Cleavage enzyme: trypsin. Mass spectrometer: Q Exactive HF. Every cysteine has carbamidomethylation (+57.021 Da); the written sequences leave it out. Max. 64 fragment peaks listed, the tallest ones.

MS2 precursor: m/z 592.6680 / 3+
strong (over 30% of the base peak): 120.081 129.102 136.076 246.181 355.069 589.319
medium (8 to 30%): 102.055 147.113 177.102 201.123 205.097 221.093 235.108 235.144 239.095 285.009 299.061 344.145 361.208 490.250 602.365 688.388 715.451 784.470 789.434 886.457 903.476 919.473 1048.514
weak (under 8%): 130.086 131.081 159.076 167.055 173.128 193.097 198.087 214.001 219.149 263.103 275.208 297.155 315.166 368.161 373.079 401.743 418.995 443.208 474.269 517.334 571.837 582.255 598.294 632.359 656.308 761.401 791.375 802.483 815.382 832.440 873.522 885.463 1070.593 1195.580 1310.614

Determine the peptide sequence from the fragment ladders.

The precursor, m/z 592.6680 with charge state 3+, has neutral mass 1774.982 Da.

For the y series, read from the C-terminus and start from water plus a proton (19.018):
y1 147.113: +128.095 = K
y2 246.181: +99.068 = V
y3 361.208: +115.027 = D
y4 490.250: +129.042 = E
y5 589.319: +99.069 = V
y6 688.388: +99.069 = V
y7 789.434: +101.046 = T
y8 903.476: +114.042 = N
Last y ion to MH+: 872.51 = unidentified residues

We read the b series from the N-terminus, starting from a proton (1.007):
b ion 602.365: +601.358 = unidentified residues
b ion 715.451: +113.086 = L/I
b ion 802.483: +87.032 = S
b ion 873.522: +71.039 = A

The steps fix [gap 601.358]LSANTVVEDVK, where a mass stands for residues that they leave open. Any L could be I.

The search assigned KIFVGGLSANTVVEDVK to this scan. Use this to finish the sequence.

- KIFVGG: calculated 601.359, observed 601.358
Calculated mass 1774.983 Da; observed 1774.982 Da.

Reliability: near certain, 99%
Peak labels:
y1 +K 147.113
y2 +V 246.181
y3 +D 361.208
y4 +E 490.250
y5 +V 589.319
y6 +V 688.388
y7 +T 789.434
y8 +N 903.476
b6 602.365
b7 +L 715.451
b8 +S 802.483
b8²⁺ 401.743
b9 +A 873.522
y1-H2O 129.102
y1-NH3 130.086
y8-H2O 885.463
y8-NH3 886.457
b8-H2O 784.470
b11-H2O 1070.593
int. SA-CO 131.081
int. SA 159.076
int. LS-CO 173.128
int. LS 201.123
int. NTV-H2O 297.155
int. NTV 315.166
int. VED 344.145
E immonium 102.055
F immonium 120.081